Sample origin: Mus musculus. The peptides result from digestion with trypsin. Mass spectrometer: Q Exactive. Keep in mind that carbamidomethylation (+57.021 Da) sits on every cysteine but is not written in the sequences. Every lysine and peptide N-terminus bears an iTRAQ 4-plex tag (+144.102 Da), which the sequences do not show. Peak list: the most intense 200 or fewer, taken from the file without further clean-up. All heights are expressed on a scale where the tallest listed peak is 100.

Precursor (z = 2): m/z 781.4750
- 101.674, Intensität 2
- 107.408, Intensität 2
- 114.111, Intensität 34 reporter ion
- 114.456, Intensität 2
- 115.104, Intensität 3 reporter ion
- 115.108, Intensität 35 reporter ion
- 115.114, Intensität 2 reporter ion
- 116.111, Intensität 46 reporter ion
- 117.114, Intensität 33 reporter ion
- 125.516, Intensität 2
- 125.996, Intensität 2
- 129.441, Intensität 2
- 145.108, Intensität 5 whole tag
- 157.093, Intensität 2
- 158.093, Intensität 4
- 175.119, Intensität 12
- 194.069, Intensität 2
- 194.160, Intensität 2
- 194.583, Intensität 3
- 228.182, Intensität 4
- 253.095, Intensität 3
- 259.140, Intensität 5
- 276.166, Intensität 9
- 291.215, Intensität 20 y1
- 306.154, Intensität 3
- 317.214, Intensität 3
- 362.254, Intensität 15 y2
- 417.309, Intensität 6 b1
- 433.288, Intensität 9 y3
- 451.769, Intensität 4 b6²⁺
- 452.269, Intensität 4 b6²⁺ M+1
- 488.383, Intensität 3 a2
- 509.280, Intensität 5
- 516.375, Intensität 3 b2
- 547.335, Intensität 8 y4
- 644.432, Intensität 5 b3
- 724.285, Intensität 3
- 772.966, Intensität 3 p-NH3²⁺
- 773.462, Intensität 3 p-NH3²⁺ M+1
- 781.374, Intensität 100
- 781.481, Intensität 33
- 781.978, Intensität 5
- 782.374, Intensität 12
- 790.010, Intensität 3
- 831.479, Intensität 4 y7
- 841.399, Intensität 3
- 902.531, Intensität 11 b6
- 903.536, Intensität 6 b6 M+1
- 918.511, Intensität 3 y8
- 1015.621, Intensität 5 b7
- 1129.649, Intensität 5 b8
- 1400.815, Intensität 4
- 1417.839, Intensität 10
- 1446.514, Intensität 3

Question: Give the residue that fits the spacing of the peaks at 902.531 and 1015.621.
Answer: Here the gap is 113.090, a match for leucine or isoleucine (L/I) with its residue mass of 113.084.

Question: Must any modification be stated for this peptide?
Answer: None to report.

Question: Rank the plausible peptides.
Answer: KVQSGNINAAK
Chance of being right: 0.99

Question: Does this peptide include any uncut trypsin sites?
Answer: 1 found, after K1.

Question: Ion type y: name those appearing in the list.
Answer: y1, y2, y3, y4, y7 and y8.

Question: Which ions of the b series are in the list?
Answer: b1, b2, b3, b6, b7 and b8.